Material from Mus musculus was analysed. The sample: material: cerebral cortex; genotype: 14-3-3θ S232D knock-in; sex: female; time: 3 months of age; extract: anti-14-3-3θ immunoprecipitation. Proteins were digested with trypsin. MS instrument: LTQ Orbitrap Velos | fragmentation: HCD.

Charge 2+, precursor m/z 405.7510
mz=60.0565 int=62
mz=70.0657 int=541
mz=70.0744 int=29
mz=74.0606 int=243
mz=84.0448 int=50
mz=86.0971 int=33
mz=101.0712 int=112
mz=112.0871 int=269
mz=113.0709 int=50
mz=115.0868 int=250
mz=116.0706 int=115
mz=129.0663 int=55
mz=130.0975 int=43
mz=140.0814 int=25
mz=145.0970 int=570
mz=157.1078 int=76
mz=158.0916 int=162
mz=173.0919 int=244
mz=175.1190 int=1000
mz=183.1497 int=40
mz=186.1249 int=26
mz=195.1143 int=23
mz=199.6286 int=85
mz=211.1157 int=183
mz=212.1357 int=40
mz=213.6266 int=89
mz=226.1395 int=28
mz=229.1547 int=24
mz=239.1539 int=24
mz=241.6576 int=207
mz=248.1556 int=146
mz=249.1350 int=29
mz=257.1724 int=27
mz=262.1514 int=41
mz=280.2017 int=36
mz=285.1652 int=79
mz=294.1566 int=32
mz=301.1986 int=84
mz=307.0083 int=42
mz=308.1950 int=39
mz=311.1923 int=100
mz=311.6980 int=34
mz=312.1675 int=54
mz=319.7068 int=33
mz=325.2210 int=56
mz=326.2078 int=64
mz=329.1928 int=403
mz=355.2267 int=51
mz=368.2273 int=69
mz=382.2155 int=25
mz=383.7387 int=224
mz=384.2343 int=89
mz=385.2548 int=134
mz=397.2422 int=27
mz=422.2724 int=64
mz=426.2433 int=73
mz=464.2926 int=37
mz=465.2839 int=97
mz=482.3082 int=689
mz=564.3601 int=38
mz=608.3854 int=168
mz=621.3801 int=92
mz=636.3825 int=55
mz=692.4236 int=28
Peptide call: TARPPLR (prob. 0.80)
Fragment assignments:
m/z 175.1190: y1
m/z 482.3082: y4
m/z 145.0970: a2
m/z 70.0657: imm(P)
m/z 329.1928: b3
m/z 112.0871: imm(R-NH3)
m/z 173.0919: b2
m/z 74.0606: a1
m/z 241.6576: y4²⁺
m/z 608.3854: a6
m/z 158.0916: y1-NH3
m/z 385.2548: y3
m/z 311.1923: y5-NH3²⁺
m/z 465.2839: y4-NH3
m/z 621.3801: y5-NH3
m/z 213.6266: b4²⁺
m/z 301.1986: a3
m/z 157.1078: y1-H2O
m/z 426.2433: b4
m/z 368.2273: y3-NH3
m/z 636.3825: b6
m/z 312.1675: b3-NH3
m/z 355.2267: y6²⁺
m/z 262.1514: b5²⁺
m/z 308.1950: int(PPL)
m/z 86.0971: imm(L/I)
m/z 319.7068: y5²⁺
m/z 692.4236: y6-NH3
m/z 195.1143: int(PP)